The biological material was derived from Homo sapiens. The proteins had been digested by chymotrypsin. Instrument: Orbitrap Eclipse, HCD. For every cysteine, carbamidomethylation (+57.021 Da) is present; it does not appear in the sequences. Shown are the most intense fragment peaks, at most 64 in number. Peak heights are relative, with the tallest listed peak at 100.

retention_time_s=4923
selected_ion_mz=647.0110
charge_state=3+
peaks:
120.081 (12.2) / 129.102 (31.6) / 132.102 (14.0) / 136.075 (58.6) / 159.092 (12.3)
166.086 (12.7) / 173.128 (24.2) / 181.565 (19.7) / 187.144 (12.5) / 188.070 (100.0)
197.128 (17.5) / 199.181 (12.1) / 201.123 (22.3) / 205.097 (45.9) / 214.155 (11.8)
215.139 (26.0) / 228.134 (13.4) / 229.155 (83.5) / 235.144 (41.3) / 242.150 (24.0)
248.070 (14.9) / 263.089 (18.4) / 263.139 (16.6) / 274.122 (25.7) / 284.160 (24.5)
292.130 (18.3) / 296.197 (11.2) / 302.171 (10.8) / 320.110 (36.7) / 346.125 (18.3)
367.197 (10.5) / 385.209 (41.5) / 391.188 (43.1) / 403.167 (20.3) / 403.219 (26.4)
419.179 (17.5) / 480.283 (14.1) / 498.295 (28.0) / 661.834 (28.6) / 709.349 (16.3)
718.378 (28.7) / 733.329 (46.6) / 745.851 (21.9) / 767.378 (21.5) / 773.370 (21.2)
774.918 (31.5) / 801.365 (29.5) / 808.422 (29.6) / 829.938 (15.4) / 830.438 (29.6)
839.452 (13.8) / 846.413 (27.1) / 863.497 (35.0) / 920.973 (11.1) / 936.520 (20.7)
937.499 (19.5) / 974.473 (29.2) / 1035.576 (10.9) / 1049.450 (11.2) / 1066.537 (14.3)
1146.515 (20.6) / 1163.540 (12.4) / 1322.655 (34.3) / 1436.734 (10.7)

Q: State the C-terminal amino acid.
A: Tyrosine, symbol Y.

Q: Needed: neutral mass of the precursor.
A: Multiplying (m/z − 1.00728) by 3 gives a neutral mass of 1938.011 Da.

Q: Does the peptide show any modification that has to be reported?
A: Modifications to report: none.

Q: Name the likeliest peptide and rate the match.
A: VYQLIGDDVKVERIEY, probability 0.99

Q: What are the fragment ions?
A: 136.075 = Imm-Y | 235.144 = a2 | 263.139 = b2 | 661.834 = y11^2 | 709.349 = y5 | 718.378 = y12^2 | 774.918 = y13^2 | 808.422 = y6 | 829.938 = y14-18^2 | 830.438 = y14-17^2 | 936.520 = y7 | 1035.576 = y8 | 1322.655 = y11
Likely also present: RNEFGEIQGDKSEMIW, charge 3, m/z 646.97; its peaks: 205.097 = y1 | 733.329 = b6 | 846.413 = b7 | 974.473 = b8 | 1146.515 = b10